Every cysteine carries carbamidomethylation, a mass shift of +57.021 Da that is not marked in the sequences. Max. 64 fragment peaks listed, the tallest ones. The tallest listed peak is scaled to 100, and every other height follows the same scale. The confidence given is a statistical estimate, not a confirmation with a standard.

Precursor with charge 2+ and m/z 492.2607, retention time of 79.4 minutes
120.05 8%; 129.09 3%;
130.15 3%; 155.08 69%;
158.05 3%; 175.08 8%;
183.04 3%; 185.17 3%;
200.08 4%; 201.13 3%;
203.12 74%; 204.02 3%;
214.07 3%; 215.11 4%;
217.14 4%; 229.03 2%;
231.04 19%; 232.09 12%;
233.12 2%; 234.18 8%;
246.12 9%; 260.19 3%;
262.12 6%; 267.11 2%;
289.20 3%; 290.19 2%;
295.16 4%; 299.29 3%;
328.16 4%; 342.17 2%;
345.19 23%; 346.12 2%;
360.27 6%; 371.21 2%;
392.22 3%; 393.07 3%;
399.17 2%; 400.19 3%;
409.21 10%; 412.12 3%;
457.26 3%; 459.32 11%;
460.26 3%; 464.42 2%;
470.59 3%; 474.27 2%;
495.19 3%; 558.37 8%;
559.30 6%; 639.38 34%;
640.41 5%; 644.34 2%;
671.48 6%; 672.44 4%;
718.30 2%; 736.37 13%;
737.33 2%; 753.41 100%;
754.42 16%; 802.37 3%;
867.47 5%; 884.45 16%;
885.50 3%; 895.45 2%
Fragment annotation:
- 175.08: y1
- 639.38: y5
- 753.41: y6
- 884.45: y7
- 231.04: b2
- 158.05: y1-NH3
- 215.11: y2-NH3
- 736.37: y6-NH3
- 867.47: y7-NH3
- 203.12: a2
- 345.19: b3 or y3
- 120.05: immonium F
- 640.41: y5 M+1
- 737.33: y6-NH3 M+1
- 754.42: y6 M+1
- 885.50: y7 M+1
Interpretation: VMNFFLGR, probability 99%
Mods: none
Molecular formula: C46H70N12O10S
Explained intensity: 57%
Cleavages seen: 4 of 7
Order not shown by the fragments: F4-G7

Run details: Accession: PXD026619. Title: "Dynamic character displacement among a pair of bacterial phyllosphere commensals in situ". Species in the dataset: Rhizobium sp. Leaf68 and Sphingomonas sp. Leaf257. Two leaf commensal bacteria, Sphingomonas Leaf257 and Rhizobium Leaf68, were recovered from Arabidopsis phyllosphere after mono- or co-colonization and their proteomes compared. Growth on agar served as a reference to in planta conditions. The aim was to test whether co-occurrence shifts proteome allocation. Proteins were digested with trypsin. Fragment spectra were generated by HCD and measured on Orbitrap Fusion. Low-resolution MS/MS; allow 0.5 m/z on fragment masses.